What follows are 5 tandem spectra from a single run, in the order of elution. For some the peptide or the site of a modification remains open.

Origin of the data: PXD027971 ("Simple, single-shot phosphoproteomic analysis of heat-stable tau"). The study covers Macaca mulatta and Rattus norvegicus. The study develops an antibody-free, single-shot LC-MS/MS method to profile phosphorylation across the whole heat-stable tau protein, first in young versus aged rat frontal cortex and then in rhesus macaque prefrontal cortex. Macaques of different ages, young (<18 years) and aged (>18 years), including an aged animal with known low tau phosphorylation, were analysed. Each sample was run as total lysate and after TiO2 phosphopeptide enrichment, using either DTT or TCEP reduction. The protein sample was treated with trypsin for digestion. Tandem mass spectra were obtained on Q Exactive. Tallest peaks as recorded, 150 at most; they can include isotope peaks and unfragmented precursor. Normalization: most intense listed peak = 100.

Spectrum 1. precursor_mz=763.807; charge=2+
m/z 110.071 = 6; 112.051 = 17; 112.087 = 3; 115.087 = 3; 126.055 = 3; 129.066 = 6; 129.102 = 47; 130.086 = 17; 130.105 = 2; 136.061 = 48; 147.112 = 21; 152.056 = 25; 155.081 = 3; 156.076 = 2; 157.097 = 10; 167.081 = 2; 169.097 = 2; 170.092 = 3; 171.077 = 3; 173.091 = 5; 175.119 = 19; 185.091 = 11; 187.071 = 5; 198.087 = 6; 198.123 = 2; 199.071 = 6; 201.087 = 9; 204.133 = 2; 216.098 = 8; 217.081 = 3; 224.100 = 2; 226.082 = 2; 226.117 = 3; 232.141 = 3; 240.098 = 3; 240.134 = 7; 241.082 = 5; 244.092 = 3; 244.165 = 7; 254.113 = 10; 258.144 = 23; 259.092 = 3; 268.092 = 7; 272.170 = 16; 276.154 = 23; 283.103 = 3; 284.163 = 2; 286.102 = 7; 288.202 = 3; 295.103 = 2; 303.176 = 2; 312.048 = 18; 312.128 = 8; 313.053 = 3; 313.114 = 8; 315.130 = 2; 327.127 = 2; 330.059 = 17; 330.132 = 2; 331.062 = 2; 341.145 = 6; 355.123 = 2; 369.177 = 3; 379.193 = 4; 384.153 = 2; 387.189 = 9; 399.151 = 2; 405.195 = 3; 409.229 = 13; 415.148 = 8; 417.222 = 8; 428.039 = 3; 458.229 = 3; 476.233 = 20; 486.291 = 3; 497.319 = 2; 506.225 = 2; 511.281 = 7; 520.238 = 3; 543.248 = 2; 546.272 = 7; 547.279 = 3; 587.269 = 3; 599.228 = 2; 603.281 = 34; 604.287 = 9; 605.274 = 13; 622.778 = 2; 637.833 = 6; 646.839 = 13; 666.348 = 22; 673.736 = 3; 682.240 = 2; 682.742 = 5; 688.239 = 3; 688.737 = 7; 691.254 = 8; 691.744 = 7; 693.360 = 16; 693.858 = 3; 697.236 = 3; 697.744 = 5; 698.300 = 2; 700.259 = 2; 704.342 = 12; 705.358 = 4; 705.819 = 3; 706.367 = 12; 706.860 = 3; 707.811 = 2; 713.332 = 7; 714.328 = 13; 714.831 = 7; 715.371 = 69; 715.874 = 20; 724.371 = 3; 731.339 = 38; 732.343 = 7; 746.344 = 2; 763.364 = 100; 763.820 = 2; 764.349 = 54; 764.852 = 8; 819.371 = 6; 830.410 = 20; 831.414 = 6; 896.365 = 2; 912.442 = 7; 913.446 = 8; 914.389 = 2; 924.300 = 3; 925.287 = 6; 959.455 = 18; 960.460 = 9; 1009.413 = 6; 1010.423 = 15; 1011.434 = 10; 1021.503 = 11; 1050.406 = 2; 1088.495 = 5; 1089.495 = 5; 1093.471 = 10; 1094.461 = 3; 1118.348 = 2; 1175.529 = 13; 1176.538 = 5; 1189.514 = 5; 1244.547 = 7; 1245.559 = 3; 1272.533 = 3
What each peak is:
175.12,y_1 +R
232.14,y_2 +G
303.18,y_3 +A
417.22,y_4 +N
546.27,y_5 +E
603.28,y_6 +G
731.34,y_7 +Q
830.41,y_8 +V
959.46,y_9 +E
1088.50,y_10 +E
1175.53,y_11 +S
185.09,b_2 +SP
713.33,y_7-H2O
1244.55,y_12-H3PO4
622.78,y_12-H3PO4^2+
167.08,b_2-H2O
254.11,b_3-H3PO4
341.15,b_4-H3PO4
599.23,b_6-H3PO4
698.30,b_7-H3PO4
157.10,a_2
315.13,internal-QGE
112.09,imm. R-NH3
547.28,y_5 isotope
604.29,y_6 isotope
732.34,y_7 isotope
831.41,y_8 isotope
960.46,y_9 isotope
1089.50,y_10 isotope
1176.54,y_11 isotope
1245.56,y_12-H3PO4 isotope
Candidate: SPS[Phospho]SEEVQGENAGR
Posterior probability: 80%
Competing matches: S[Phospho]PSSEEVQGENAGR - 20%
The peaks do not settle the modification site.
Protein match: 1-phosphatidylinositol 4,5-bisphosphate phosphodiesterase beta-1 (Plcb1, P10687)
Measured neutral mass: 1525.599 Da

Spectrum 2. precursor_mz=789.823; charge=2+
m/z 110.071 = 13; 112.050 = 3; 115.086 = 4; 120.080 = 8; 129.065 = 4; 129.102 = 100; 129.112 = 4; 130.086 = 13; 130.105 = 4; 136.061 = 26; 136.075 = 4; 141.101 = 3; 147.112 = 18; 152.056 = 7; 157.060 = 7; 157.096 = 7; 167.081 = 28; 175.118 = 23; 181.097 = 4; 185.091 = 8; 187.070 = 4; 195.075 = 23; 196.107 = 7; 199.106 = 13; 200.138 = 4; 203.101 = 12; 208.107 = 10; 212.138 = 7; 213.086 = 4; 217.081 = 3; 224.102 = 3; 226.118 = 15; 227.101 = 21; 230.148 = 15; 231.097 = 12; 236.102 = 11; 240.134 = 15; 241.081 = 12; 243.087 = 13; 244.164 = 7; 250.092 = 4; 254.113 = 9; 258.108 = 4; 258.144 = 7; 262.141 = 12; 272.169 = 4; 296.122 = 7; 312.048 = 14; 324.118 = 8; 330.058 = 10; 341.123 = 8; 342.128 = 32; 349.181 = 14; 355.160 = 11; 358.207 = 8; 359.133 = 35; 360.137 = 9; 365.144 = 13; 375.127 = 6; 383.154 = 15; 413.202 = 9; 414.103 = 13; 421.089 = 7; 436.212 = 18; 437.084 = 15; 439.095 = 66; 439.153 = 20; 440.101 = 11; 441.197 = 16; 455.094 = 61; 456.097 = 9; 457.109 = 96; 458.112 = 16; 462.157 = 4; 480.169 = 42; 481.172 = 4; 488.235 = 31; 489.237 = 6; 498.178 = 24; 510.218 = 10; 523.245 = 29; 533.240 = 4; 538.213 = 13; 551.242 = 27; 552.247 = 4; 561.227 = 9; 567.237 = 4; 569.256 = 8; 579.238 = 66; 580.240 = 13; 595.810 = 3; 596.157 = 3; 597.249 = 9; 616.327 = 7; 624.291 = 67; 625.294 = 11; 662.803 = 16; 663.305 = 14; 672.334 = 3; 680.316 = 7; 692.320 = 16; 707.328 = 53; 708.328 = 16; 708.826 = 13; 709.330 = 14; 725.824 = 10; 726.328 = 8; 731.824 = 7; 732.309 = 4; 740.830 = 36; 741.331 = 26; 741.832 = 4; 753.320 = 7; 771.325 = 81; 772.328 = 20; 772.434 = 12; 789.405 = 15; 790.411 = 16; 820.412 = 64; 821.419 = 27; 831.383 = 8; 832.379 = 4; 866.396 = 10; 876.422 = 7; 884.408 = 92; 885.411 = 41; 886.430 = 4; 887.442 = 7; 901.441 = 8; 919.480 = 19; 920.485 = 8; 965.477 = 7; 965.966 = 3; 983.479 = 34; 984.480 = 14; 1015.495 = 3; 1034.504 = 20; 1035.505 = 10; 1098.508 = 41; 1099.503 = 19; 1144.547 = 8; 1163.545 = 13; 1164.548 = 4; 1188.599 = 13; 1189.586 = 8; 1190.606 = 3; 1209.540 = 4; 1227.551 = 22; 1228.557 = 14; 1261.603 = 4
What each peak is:
175.12,y_1 +R
349.18,y_3 +SS
436.21,y_4 +S
523.25,y_5 +S
624.29,y_6 +T
771.33,y_7 +M[Oxidation]
884.41,y_8 +I
983.48,y_9 +V
1098.51,y_10 +D
1227.55,y_11 +E
662.80,y_12^2+ +P
596.16,b_5
707.33,y_7-CH4SO
753.32,y_7-H2O
820.41,y_8-CH4SO
866.40,y_8-H2O
919.48,y_9-CH4SO
1034.50,y_10-CH4SO
1163.55,y_11-CH4SO
1209.54,y_11-H2O
157.06,b_2-H3PO4
254.11,b_3-H3PO4
383.15,b_4-H3PO4
498.18,b_5-H3PO4
597.25,b_6-H3PO4
740.83,p-H3PO4^2+
324.12,internal-PED-H2O
342.13,internal-PED
441.20,internal-PEDV
129.11,imm. R
625.29,y_6 isotope
663.31,y_12^2+ isotope
708.33,y_7-CH4SO isotope
709.33,y_7-CH4SO 2nd isotope
741.33,p-H3PO4^2+ isotope
741.83,p-H3PO4^2+ 2nd isotope
772.33,y_7 isotope
821.42,y_8-CH4SO isotope
885.41,y_8 isotope
920.49,y_9-CH4SO isotope
984.48,y_9 isotope
1035.51,y_10-CH4SO isotope
1099.50,y_10 isotope
1164.55,y_11-CH4SO isotope
1228.56,y_11 isotope
Candidate: SS[Phospho]PEDVIM[Oxidation]TSSSSR
Posterior probability: 85%
Competing matches: S[Phospho]SPEDVIM[Oxidation]TSSSSR - 15%
The peaks do not settle the modification site.
Mods: phosphorylation on S2 and oxidation on M8
Share of listed intensity explained: 43%
Measured neutral mass: 1577.631 Da

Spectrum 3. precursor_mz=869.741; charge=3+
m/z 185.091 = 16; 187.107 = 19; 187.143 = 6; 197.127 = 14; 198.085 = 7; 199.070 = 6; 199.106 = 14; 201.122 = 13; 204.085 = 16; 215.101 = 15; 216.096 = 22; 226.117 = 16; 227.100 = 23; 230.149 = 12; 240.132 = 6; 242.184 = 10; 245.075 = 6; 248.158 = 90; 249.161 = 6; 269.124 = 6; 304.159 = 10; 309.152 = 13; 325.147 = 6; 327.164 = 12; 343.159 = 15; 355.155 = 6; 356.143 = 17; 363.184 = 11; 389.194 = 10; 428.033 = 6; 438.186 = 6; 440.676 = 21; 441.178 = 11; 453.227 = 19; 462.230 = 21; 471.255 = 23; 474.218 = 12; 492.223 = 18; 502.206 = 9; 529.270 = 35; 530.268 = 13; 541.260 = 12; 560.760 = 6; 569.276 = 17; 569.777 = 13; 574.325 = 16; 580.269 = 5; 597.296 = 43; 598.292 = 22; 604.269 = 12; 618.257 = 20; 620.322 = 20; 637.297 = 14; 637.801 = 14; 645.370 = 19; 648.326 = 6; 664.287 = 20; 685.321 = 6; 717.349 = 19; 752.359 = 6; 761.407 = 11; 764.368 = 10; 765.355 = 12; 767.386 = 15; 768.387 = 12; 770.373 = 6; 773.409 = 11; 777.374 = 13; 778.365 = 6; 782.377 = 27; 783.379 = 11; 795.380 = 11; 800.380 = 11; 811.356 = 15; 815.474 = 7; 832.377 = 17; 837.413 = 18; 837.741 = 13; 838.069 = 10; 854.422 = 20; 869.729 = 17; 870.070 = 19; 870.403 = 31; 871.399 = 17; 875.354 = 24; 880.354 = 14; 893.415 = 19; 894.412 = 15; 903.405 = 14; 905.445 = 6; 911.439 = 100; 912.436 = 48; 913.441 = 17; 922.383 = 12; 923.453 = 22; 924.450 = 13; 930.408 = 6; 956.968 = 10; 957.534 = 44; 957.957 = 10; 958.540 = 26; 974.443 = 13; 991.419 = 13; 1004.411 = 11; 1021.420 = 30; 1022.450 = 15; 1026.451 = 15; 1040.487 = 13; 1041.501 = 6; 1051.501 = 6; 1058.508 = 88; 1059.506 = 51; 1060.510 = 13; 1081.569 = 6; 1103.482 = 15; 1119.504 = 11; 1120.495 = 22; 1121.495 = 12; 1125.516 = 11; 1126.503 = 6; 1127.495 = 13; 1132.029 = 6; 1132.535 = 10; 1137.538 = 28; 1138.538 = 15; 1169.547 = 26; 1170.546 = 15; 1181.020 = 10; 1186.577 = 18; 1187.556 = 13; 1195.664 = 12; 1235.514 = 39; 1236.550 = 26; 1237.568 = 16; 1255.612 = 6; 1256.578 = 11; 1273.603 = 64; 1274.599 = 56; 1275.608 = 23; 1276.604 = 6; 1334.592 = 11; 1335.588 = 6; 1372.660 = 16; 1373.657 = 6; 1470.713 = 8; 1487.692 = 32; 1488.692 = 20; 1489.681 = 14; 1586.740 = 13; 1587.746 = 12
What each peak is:
248.16,y_2 +TK
363.18,y_3 +D
492.22,y_4 +E
620.32,y_5 +K
767.39,y_6 +F
854.42,y_7 +S
911.44,y_8 +G
1058.51,y_9 +F
1186.58,y_10 +Q
1273.60,y_11 +S
637.30,y_11^2+
1372.66,y_12 +V
1487.69,y_13 +D
1586.74,y_14 +V
956.97,y_17^2+ +PTQ
1040.49,y_18^2+ +S[Phospho]
1126.50,y_20^2+ +DG
242.18,b_2 +KL
471.26,b_5 +GGD
1021.42,b_10
1120.50,b_11 +V
560.76,b_11^2+
1235.51,b_12 +D
618.26,b_12^2+
1334.59,b_13 +V
230.15,y_2-H2O
474.22,y_4-H2O
837.41,y_7-NH3
893.42,y_8-H2O
1169.55,y_10-NH3
1256.58,y_11-NH3
597.30,b_7-H3PO4
795.38,b_9-H3PO4
875.35,b_9-H2O
438.19,b_9-H2O^2+
923.45,b_10-H3PO4
1004.41,b_10-NH3
462.23,b_10-H3PO4^2+
502.21,b_10-H2O^2+
1103.48,b_11-NH3
1137.54,b_12-H3PO4
569.28,b_12-H3PO4^2+
869.73,p^3+
187.11,internal-VS
198.09,internal-SQ-H2O
199.11,internal-PT
215.10,internal-VD
216.10,internal-SQ
245.08,internal-ED
309.15,internal-PTQ-H2O
327.16,internal-PTQ
343.16,internal-QVD
541.26,internal-PTQVD
249.16,y_2 isotope
569.78,b_12-H3PO4^2+ isotope
637.80,y_11^2+ isotope
768.39,y_6 isotope
870.07,p^3+ isotope
870.40,p^3+ 2nd isotope
894.41,y_8-H2O isotope
912.44,y_8 isotope
913.44,y_8 2nd isotope
924.45,b_10-H3PO4 isotope
1059.51,y_9 isotope
1060.51,y_9 2nd isotope
1121.50,b_11 isotope
1138.54,b_12-H3PO4 isotope
1170.55,y_10-NH3 isotope
1274.60,y_11 isotope
1275.61,y_11 2nd isotope
1276.60,y_11 3rd isotope
1335.59,b_13 isotope
1373.66,y_12 isotope
1488.69,y_13 isotope
1587.75,y_14 isotope
Candidate: KLGGDGS[Phospho]PTQVDVSQFGSFKEDTK
Posterior probability: 99%
Competing matches: none
Mods: phosphorylation on S7
Share of listed intensity explained: 62%
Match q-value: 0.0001
Protein match: Microtubule-associated protein 1B (Map1b, P15205)
Measured neutral mass: 2606.201 Da

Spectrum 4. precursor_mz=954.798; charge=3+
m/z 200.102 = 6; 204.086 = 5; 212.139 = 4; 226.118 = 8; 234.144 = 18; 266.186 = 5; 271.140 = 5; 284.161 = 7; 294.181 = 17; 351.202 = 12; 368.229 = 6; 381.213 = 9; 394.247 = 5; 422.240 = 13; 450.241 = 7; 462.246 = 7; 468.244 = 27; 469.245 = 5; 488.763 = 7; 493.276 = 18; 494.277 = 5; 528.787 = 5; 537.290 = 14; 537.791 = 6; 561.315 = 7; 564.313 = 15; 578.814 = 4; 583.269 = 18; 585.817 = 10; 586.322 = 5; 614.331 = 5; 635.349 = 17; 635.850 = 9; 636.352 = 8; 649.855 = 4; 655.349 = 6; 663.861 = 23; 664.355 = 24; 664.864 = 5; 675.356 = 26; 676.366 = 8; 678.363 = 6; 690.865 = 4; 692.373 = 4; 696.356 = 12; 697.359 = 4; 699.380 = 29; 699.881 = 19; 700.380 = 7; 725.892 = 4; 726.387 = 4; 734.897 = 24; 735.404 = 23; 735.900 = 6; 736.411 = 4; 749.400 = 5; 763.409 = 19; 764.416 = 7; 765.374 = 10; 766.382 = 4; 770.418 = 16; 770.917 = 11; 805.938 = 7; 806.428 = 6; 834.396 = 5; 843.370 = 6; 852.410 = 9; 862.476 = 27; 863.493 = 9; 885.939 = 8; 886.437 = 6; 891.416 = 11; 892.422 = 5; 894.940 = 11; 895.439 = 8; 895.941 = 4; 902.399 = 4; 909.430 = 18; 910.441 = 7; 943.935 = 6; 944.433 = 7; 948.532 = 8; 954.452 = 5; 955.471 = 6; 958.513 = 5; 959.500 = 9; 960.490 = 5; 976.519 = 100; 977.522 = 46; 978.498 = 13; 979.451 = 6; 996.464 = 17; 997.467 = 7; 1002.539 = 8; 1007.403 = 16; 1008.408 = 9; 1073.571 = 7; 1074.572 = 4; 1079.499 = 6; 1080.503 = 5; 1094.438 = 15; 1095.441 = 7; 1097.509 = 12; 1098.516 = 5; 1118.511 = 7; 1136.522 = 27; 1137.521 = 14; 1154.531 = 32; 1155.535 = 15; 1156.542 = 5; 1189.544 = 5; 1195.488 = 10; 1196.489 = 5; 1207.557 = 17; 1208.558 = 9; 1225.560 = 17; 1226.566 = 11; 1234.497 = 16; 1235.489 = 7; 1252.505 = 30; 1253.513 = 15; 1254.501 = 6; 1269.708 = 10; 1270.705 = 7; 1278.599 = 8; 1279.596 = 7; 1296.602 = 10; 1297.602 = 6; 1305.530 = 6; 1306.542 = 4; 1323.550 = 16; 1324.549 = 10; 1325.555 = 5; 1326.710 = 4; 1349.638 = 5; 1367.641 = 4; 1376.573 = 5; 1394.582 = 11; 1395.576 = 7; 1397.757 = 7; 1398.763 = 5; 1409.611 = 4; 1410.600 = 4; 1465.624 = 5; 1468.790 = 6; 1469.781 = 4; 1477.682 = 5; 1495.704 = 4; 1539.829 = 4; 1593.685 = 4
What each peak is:
234.14,y_2 +SK
381.21,y_3 +F
468.24,y_4 +S
583.27,y_5 +D
696.36,y_6 +L
1007.40,y_9 +GSS[Phospho]
1094.44,y_10 +S
1195.49,y_11 +T
1252.51,y_12 +G
1323.55,y_13 +A
1394.58,y_14 +A
1465.62,y_15 +A
1593.69,y_17 +GA
943.94,y_20^2+ +PPV
763.41,b_7
862.48,b_8 +V
976.52,b_9 +N
488.76,b_9^2+
1073.57,b_10 +P
537.29,b_10^2+
585.82,b_11^2+ +P
1269.71,b_12 +V
635.35,b_12^2+
1326.71,b_13 +G
663.86,b_13^2+
1397.76,b_14 +A
699.38,b_14^2+
1468.79,b_15 +A
734.90,b_15^2+
1539.83,b_16 +A
770.42,b_16^2+
805.94,b_17^2+ +A
450.24,y_4-H2O
765.37,y_7-H3PO4
852.41,y_8-H3PO4
909.43,y_9-H3PO4
996.46,y_10-H3PO4
1097.51,y_11-H3PO4
1154.53,y_12-H3PO4
1234.50,y_12-H2O
1225.56,y_13-H3PO4
1305.53,y_13-H2O
1296.60,y_14-H3PO4
1376.57,y_14-H2O
1367.64,y_15-H3PO4
1495.70,y_17-H3PO4
894.94,y_20-H3PO4^2+
284.16,b_3-H2O
958.51,b_9-H2O
959.50,b_9-NH3
655.35,b_13-NH3^2+
690.87,b_14-NH3^2+
725.89,b_15-H2O^2+
726.39,b_15-NH3^2+
1189.54,b_25-NH3^2+
1349.64,b_28-H2O^2+
948.53,a_9
200.10,internal-GAA
226.12,internal-PQ
271.14,internal-GAAA
294.18,internal-PPV
351.20,internal-PPVG
422.24,internal-PPVGA
462.25,internal-PQHV
493.28,internal-PPVGAA
561.32,internal-PQHVV
675.36,internal-PQHVVN
469.25,y_4 isotope
494.28,internal-PPVGAA isotope
537.79,b_10^2+ isotope
586.32,b_11^2+ isotope
635.85,b_12^2+ isotope
636.35,b_12^2+ 2nd isotope
676.37,internal-PQHVVN isotope
697.36,y_6 isotope
699.88,b_14^2+ isotope
700.38,b_14^2+ 2nd isotope
735.40,b_15^2+ isotope
735.90,b_15^2+ 2nd isotope
764.42,b_7 isotope
766.38,y_7-H3PO4 isotope
770.92,b_16^2+ isotope
895.44,y_20-H3PO4^2+ isotope
895.94,y_20-H3PO4^2+ 2nd isotope
910.44,y_9-H3PO4 isotope
944.43,y_20^2+ isotope
977.52,b_9 isotope
997.47,y_10-H3PO4 isotope
1008.41,y_9 isotope
1074.57,b_10 isotope
1095.44,y_10 isotope
1098.52,y_11-H3PO4 isotope
1155.54,y_12-H3PO4 isotope
1156.54,y_12-H3PO4 2nd isotope
1196.49,y_11 isotope
1226.57,y_13-H3PO4 isotope
1253.51,y_12 isotope
1270.71,b_12 isotope
1297.60,y_14-H3PO4 isotope
1306.54,y_13-H2O isotope
1324.55,y_13 isotope
1325.56,y_13 2nd isotope
1395.58,y_14 isotope
1398.76,b_14 isotope
1469.78,b_15 isotope
Candidate: TSLPQHVVNPPVGAAAAGTSGSS[Phospho]LDSFSK
Posterior probability: 80%
Competing matches: TSLPQHVVNPPVGAAAAGTSGS[Phospho]SLDSFSK - 20%
The peaks do not settle the modification site.
Protein match: Proline-rich transmembrane protein 3 (Prrt3, D3ZWQ0)
Measured neutral mass: 2861.372 Da

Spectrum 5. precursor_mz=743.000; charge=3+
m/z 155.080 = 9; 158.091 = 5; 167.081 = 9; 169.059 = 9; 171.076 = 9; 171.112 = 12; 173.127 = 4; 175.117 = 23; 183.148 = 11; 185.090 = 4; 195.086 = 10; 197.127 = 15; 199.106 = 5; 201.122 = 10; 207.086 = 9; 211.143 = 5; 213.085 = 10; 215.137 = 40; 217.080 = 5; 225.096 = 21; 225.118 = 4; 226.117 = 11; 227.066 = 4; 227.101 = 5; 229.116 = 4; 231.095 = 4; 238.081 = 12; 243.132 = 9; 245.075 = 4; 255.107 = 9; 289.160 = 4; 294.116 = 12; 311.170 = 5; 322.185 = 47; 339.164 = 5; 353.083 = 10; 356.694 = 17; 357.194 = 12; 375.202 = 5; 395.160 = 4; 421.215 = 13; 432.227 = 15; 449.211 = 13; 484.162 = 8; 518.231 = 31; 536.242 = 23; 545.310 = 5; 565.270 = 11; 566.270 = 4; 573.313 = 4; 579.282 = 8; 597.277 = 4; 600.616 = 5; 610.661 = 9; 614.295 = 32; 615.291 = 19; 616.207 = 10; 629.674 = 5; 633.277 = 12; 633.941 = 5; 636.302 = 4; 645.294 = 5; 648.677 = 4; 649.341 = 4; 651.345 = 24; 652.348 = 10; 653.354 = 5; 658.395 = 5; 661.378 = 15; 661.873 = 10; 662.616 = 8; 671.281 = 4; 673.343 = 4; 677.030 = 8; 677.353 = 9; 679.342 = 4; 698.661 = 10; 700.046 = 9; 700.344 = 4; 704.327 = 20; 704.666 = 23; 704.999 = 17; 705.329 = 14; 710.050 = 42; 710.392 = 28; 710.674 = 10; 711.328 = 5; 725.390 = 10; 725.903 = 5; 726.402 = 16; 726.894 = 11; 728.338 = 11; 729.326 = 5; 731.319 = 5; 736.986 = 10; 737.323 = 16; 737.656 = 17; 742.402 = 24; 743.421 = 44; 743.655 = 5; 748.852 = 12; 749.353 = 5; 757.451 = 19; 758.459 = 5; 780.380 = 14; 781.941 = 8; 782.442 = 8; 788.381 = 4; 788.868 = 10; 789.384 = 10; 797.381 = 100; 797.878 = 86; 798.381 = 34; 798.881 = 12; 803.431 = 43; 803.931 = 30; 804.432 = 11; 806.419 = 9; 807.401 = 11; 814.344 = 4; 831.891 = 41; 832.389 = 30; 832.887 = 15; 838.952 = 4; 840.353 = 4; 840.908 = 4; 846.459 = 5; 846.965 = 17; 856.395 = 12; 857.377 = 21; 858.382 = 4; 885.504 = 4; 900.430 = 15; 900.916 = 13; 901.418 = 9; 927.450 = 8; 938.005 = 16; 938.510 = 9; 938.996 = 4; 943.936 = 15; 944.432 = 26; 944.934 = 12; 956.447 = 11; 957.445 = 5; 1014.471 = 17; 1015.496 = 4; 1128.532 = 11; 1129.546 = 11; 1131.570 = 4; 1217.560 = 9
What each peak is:
175.12,y_1 +R
322.19,y_2 +F
226.12,y_3^2+ +E
651.35,y_5 +SL
780.38,y_6 +E
927.45,y_7 +F
1014.47,y_8 +S
1128.53,y_9 +N
748.85,y_12^2+ +PRD
797.38,y_13^2+ +P
633.28,y_15^3+ +HS[Phospho]
243.13,b_2 +EL
158.09,y_1-NH3
788.38,y_13-H2O^2+
788.87,y_13-NH3^2+
831.89,y_14-H3PO4^2+
900.43,y_15-H3PO4^2+
943.94,y_16-H3PO4^2+
225.12,b_2-H2O
449.21,b_4-H2O
536.24,b_5-H3PO4
616.21,b_5-H2O
215.14,a_2
736.99,p-H2O^3+
737.32,p-NH3^3+
652.35,y_5 isotope
653.35,y_5 2nd isotope
737.66,p-NH3^3+ isotope
749.35,y_12^2+ isotope
797.88,y_13^2+ isotope
798.38,y_13^2+ 2nd isotope
798.88,y_13^2+ 3rd isotope
832.39,y_14-H3PO4^2+ isotope
832.89,y_14-H3PO4^2+ 2nd isotope
944.43,y_16-H3PO4^2+ isotope
944.93,y_16-H3PO4^2+ 2nd isotope
Candidate: ELSHS[Phospho]PPRDNSFESLEFR
Posterior probability: 99%
Competing matches: none
Mods: phosphorylation on S5
Share of listed intensity explained: 39%
Protein match: Serine/arginine repetitive matrix 2 (Srrm2, A0A8I6A2Y2)
Measured neutral mass: 2225.978 Da